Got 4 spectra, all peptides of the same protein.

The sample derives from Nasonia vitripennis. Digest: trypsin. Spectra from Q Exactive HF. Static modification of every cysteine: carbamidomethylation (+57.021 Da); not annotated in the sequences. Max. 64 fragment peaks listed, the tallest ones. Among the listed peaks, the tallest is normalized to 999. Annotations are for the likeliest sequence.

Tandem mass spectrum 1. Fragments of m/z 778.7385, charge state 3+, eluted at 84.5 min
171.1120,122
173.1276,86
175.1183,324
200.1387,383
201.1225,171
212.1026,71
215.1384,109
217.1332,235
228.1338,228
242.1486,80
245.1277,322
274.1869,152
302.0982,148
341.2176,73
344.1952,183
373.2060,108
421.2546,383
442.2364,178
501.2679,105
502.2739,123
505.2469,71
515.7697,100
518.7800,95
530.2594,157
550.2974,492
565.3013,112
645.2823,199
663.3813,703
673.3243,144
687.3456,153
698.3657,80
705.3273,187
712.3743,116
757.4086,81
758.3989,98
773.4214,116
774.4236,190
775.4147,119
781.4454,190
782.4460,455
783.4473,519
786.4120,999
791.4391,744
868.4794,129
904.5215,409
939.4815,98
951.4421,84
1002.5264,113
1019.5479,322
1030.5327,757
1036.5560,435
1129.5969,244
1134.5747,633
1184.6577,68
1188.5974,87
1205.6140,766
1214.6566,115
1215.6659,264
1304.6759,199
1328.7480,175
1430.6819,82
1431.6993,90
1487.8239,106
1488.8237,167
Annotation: 171.1120 -> internal-VA, 173.1276 -> a2, 175.1183 -> y1, 201.1225 -> b2, 217.1332 -> internal-PF-CO, 242.1486 -> internal-LQ, 245.1277 -> internal-PF, 274.1869 -> y2, 302.0982 -> internal-ADD, 344.1952 -> internal-VPF, 421.2546 -> y3, 442.2364 -> b8^2, 501.2679 -> b5, 515.7697 -> b9^2, 530.2594 -> internal-PFVAD, 550.2974 -> y4, 565.3013 -> b10^2, 645.2823 -> internal-PFVADD, 663.3813 -> y5, 687.3456 -> b6, 773.4214 -> y6-H2O, 786.4120 -> b7, 791.4391 -> y6, 904.5215 -> y7, 1002.5264 -> y8-NH3, 1019.5479 -> y8, 1030.5327 -> b9, 1129.5969 -> b10, 1134.5747 -> y9, 1205.6140 -> y10, 1304.6759 -> y11, 1430.6819 -> b13
Sequences that fit:
* LSGDKWVPFVADDLQLEFVR	0.90

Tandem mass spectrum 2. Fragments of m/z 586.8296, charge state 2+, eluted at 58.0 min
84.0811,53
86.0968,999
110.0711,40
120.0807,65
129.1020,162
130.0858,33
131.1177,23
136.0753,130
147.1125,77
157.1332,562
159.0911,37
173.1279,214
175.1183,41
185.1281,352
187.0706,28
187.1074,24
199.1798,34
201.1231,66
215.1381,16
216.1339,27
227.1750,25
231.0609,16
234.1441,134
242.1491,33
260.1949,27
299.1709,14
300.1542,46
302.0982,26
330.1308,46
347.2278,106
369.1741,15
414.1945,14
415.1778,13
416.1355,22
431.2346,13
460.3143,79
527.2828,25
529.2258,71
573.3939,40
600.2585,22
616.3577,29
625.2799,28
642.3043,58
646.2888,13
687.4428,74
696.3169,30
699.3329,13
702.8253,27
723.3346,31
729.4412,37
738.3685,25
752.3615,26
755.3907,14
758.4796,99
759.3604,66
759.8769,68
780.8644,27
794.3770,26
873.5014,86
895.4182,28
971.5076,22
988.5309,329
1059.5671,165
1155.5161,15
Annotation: 84.0811 -> immonium K-NH3, 86.0968 -> immonium L/I, 129.1020 -> y1-H2O, 130.0858 -> y1-NH3, 147.1125 -> y1, 157.1332 -> a2, 173.1279 -> internal-LS-CO, 185.1281 -> b2, 187.0706 -> internal-AD, 199.1798 -> internal-LL-CO, 201.1231 -> internal-LS, 216.1339 -> y2-H2O, 227.1750 -> internal-LL, 231.0609 -> internal-DD, 234.1441 -> y2, 299.1709 -> internal-ANL, 300.1542 -> b3, 302.0982 -> internal-ADD, 347.2278 -> y3, 414.1945 -> internal-DANL, 415.1778 -> b4, 460.3143 -> y4, 573.3939 -> y5, 600.2585 -> b6, 687.4428 -> y6, 696.3169 -> b7-NH3, 758.4796 -> y7, 873.5014 -> y8, 971.5076 -> y9-NH3, 988.5309 -> y9, 1059.5671 -> y10
Sequences that fit:
* LADDANLLLSK	0.99

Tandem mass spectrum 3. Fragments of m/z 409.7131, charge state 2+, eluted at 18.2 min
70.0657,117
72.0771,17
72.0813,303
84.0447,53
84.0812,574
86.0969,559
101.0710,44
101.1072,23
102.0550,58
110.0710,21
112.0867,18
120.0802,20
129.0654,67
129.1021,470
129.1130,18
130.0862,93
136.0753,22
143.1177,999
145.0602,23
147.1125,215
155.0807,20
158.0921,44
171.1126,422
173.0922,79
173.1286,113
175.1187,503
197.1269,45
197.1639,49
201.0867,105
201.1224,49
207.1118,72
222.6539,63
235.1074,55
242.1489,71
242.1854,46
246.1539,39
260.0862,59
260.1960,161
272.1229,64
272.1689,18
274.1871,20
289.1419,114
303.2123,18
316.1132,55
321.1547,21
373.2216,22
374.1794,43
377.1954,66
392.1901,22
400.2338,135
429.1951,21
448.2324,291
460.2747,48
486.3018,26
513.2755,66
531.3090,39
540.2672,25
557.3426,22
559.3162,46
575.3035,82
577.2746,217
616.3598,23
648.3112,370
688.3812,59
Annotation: 72.0813 -> immonium V, 84.0447 -> immonium E-H2O, 102.0550 -> immonium E, 112.0867 -> immonium R-NH3, 129.1130 -> immonium R, 143.1177 -> a2, 158.0921 -> y1-NH3, 171.1126 -> b2, 173.0922 -> internal-AE-CO, 175.1187 -> y1, 201.0867 -> internal-AE, 242.1489 -> b3, 246.1539 -> y2, 272.1229 -> internal-AEA, 289.1419 -> y5^2, 377.1954 -> y3, 448.2324 -> y4, 577.2746 -> y5, 648.3112 -> y6
Sequences that fit:
* AVAEAMAR	0.99
Another precursor seems to contribute: SGDALTPR, charge 2, m/z 408.71; its peaks: 145.0602 -> b2, 260.0862 -> b3, 272.1689 -> y2, 373.2216 -> y3, 486.3018 -> y4, 557.3426 -> y5

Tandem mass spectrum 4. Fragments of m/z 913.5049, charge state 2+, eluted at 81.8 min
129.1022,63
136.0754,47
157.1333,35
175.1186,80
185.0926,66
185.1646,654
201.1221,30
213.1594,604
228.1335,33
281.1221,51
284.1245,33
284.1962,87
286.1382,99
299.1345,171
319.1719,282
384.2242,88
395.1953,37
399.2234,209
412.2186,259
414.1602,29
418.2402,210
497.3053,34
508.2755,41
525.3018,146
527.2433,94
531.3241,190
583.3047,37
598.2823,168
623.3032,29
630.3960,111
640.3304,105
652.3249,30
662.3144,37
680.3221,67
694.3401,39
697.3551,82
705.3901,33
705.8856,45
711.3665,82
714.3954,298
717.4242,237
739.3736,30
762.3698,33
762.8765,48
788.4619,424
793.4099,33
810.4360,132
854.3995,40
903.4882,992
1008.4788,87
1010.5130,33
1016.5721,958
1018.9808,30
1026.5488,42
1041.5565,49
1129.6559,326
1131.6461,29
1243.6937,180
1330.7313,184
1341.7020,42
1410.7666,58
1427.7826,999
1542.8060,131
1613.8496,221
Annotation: 175.1186 -> y1, 185.0926 -> internal-PS, 185.1646 -> a2, 213.1594 -> b2, 228.1335 -> internal-NL, 281.1221 -> internal-PSN-H2O, 284.1245 -> internal-ADP, 284.1962 -> b3, 286.1382 -> internal-VAD, 299.1345 -> internal-PSN, 319.1719 -> y3, 399.2234 -> b4, 412.2186 -> internal-PSNL, 414.1602 -> internal-DPSN, 418.2402 -> y4, 525.3018 -> internal-PSNLI, 531.3241 -> y5, 583.3047 -> b6, 630.3960 -> y6, 640.3304 -> internal-PSNLID, 680.3221 -> b7-NH3, 697.3551 -> b7, 705.3901 -> y14-H2O^2, 705.8856 -> y14-NH3^2, 714.3954 -> y14^2, 717.4242 -> y7, 788.4619 -> y8, 793.4099 -> b8-NH3, 810.4360 -> b8, 903.4882 -> y9, 1016.5721 -> y10, 1129.6559 -> y11, 1243.6937 -> y12, 1330.7313 -> y13, 1410.7666 -> y14-NH3, 1427.7826 -> y14, 1542.8060 -> y15, 1613.8496 -> y16
Sequences that fit:
* IVADPSNLIDASVIVGSR	0.99

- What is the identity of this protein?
  Dolichyl-diphosphooligosaccharide--protein glycosyltransferase 48 kDa subunit (100115033, A0A7M7G9I4).

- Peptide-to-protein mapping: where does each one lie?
  LADDANLLLSK (55-65), IVADPSNLIDASVIVGSR (150-167), AVAEAMAR (266-273), LSGDKWVPFVADDLQLEFVR (316-335).

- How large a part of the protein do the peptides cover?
  Residue count: 57 covered of 435 total (13%).